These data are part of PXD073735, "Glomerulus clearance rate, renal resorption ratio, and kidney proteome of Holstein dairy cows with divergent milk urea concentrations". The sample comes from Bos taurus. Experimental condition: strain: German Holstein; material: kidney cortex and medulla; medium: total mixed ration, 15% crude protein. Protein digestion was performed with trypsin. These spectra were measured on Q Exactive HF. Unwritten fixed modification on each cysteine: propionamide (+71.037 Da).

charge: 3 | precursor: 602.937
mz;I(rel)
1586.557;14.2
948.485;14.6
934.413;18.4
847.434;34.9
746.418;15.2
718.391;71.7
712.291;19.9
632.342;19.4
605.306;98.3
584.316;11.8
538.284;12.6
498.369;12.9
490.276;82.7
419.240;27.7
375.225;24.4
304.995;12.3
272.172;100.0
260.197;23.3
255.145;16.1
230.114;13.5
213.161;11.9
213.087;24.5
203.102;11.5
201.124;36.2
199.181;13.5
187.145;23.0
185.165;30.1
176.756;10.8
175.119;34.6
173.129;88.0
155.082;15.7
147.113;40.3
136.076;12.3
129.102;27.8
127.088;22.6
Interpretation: GPGEEQNM[Oxidation]TEIDAFPR (99%)
Elemental formula: C75H115N21O29S
Explained intensity: 51%
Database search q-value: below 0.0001
Observed mass: 1805.789 Da
Residues whose order the peaks leave open: G1-P2, G3-N7
Peak assignments: 127.09 a2; 155.08 b2; 175.12 y1; 255.15 y2-17; 272.17 y2; 419.24 y3; 490.28 y4; 605.31 y5; 712.29 b7; 718.39 y6; 847.43 y7; 948.49 y8